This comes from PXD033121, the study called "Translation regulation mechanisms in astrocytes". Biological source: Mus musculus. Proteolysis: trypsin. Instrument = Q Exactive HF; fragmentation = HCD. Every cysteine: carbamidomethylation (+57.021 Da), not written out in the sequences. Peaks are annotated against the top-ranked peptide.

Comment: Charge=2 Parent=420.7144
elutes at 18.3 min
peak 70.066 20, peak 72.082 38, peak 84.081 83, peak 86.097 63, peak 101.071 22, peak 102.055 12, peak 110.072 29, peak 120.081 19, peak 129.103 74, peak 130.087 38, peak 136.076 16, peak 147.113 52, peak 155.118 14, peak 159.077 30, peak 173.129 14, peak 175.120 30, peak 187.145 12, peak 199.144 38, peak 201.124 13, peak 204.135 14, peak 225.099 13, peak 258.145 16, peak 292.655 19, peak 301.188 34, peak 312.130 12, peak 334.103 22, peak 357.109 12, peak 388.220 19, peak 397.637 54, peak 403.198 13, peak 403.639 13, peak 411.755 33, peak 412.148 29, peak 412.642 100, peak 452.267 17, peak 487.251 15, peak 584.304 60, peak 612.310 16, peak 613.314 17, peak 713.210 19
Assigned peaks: y1 at 147.113; y2 at 204.135; y3 at 301.188; y4 at 388.220; y6 at 612.310; y1-H2O at 129.103; y1-NH3 at 130.087; a2 at 201.124; internal-SHS at 312.130; Imm-P at 70.066; Imm-K-NH3 at 84.081; Imm-L/I at 86.097; Imm-H at 110.072
Hits:
* [+27.9949]-SLSHSPGK (75%)
* S[+27.9949]LSHSPGK (10%)
* something else (15%)
These differ only in where the modification sits.
Precursor neutral mass: 839.414 Da